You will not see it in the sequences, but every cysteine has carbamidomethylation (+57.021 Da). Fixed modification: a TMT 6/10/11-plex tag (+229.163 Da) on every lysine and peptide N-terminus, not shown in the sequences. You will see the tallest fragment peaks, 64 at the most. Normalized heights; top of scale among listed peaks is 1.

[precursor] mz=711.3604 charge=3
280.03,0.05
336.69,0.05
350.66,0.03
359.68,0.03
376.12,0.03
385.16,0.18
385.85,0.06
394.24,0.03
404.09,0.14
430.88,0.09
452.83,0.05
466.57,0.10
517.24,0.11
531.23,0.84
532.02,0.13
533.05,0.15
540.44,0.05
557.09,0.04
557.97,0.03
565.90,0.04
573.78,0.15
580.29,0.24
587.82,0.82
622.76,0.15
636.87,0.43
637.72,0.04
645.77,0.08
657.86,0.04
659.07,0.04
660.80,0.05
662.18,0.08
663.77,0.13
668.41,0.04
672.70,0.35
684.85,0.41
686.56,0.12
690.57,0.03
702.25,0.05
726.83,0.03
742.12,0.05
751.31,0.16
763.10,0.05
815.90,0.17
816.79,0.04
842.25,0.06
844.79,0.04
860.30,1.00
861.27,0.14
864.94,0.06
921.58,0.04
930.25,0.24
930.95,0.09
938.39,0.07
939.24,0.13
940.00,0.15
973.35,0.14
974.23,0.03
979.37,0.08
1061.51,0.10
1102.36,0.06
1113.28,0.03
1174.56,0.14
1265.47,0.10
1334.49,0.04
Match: KLS(ph)YEIPTEEGGDR (0.99)
Formula: C84[13C]8H149N20[15N]2O33P | Monoisotopic mass: 2131.0604 Da | Error: -0.5 ppm | Explained intensity: 64% | Bond coverage: 10 of 13 | Source protein: Tensin-2 (TNS2, Q63HR2) | Position in protein: 843-856 | Observed mass: 2131.059 Da
Identified fragments:
ion	m/z
y4+	404.09
y5+	533.05
y6+	662.18
y7+	763.10
y8+	860.30
y8++	430.88
y9+	973.35
y10+	1102.36
y11+	1265.47
b2++	350.66
b5++	580.29
b10++	864.94
b13++	979.37
y8-H2O+	842.25
y12-H3PO4+	1334.49
b3-H3PO4++	385.16
b4-H3PO4++	466.57
b5-H3PO4+	1061.51
b5-H3PO4++	531.23
b6-H3PO4+	1174.56
b6-H3PO4++	587.82
b8-H2O++	726.83
b9-H3PO4++	751.31
b10-H3PO4++	815.90
b13-H3PO4++	930.95
b6++ or b7-H3PO4++	636.87
y8+ 13C	861.27
y9+ 13C	974.23

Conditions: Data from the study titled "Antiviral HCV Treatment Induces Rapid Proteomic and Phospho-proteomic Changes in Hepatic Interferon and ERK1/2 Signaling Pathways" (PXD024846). The sample material stems from Homo sapiens. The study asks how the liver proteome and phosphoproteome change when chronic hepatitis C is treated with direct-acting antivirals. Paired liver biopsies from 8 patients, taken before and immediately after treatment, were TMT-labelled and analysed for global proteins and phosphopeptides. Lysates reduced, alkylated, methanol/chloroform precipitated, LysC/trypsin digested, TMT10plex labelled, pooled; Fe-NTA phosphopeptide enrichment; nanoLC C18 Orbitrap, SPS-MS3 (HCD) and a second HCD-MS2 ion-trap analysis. Sample details: material: liver biopsy; clinical group: chronic hepatitis C virus infection; treatment: before and after direct-acting antiviral therapy mixed in TMT plex. These spectra were measured on Orbitrap Fusion. Expect fragment mass errors of up to 0.5 m/z.